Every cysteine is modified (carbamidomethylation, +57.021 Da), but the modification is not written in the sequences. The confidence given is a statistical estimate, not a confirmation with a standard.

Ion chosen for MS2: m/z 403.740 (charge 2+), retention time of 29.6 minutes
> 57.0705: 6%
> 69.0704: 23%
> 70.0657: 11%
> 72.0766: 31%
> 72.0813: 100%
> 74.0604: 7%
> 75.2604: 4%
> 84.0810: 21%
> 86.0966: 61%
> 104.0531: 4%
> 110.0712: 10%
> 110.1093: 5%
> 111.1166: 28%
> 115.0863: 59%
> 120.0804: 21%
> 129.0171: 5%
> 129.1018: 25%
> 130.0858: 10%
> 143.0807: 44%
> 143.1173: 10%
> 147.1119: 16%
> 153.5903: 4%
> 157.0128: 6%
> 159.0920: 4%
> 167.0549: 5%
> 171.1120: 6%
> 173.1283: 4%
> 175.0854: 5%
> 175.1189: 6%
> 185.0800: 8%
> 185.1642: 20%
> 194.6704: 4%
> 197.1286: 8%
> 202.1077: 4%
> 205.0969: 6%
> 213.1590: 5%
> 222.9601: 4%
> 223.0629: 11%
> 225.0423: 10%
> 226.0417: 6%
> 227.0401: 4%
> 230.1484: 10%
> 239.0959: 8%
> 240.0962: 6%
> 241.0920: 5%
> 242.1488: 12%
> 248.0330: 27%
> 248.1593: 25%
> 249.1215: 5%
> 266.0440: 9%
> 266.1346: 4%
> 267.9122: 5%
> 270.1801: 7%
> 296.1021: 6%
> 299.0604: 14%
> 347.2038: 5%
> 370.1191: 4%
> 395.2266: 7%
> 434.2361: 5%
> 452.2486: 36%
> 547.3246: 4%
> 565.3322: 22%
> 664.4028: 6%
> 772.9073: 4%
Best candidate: AAVIGFTK
Confidence in the match: 0.99
Elemental formula: C38H63N9O10; Calculated mass: 805.4698 Da; Matched intensity: 63%; Source protein: 3-oxoacyl-[acyl-carrier-protein] reductase (fabG, A0A0K2G836); Observed mass: 805.465 Da; Residues the ladder does not order: none
Ion assignments: imm. V at 72.0813 | imm. T at 74.0604 | imm. K-NH3 at 84.0810 | imm. L/I at 86.0966 | a2 at 115.0863 | imm. F at 120.0804 | y1-H2O at 129.1018 | y1-NH3 at 130.0858 | b2 at 143.0807 | AV-CO internal at 143.1173 | y1 at 147.1119 | AV internal at 171.1120 | VI-CO internal at 185.1642 | GF internal at 205.0969 | VI internal at 213.1590 | y2-H2O at 230.1484 | b3 at 242.1488 | y2 at 248.1593 | FT internal at 249.1215 | VIG internal at 270.1801 | y3 at 395.2266 | y4-H2O at 434.2361 | y4 at 452.2486 | y5-H2O at 547.3246 | y5 at 565.3322 | y6 at 664.4028

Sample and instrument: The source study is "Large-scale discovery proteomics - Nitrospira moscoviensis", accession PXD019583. Biological source: Nitrospira moscoviensis. Experimental condition: run type: fraction series; strain: M-1; genome: NZ_CP011801.1; material: cells; medium: NOB mineral salts medium with nitrite; setting: membrane bioreactor, steady state; extract: soluble protein fraction, high pH reversed-phase fractionated; fraction: high pH fraction 5. The enzyme used for digestion was trypsin. Mass spectrometer used: Q Exactive.